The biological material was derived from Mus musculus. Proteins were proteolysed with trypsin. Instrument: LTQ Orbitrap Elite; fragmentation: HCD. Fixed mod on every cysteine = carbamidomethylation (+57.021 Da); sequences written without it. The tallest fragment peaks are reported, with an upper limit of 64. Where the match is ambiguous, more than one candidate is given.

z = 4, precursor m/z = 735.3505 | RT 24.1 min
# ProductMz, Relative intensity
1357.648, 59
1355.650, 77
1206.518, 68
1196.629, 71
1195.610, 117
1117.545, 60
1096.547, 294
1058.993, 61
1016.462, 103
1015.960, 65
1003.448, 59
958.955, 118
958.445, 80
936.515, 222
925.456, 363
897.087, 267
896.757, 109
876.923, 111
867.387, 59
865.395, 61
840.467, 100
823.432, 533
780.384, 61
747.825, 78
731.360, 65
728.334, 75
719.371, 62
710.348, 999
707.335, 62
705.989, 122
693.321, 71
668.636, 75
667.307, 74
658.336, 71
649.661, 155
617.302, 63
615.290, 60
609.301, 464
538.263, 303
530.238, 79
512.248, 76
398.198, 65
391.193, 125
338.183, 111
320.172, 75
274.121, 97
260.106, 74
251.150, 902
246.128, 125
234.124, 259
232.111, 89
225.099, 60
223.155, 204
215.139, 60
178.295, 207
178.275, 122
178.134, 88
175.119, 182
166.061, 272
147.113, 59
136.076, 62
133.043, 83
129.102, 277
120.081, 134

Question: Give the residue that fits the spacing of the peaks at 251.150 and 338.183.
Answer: The spacing of 87.033 matches serine (S), whose residue mass is 87.032.

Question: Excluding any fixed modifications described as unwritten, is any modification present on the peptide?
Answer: Modifications to report: none.

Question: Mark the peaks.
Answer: imm F 120.081, imm C(cam) 133.043, y1 175.119, int(LT) 215.139, a2 223.155, int(HS) 225.099, int(CV-28) 232.111, b4-18^2 234.124, int(CL-28) 246.128, b2 251.150, int(CV) 260.106, int(CL) 274.121, b3-18 320.172, b3 338.183, y3 391.193, b9^2 512.248, y4 538.263, y5 609.301, y6-17 693.321, b17^3 705.989, y6 710.348, b12^2 728.334, b7 780.384, y7 823.432, y22^3 896.757, y22^3+i 897.087, y8 936.515, y15^2 958.445, y15^2+i 958.955, y16^2 1015.960, y16^2+i 1016.462, y9 1096.547, y10 1195.610, y11 1355.650

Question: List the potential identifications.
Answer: LHSFTGHKDWMDKCVCLLTAFSER
Match confidence: high
Other possibilities: none

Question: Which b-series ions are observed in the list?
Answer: b2, b3, b7, b9, b12 and b17.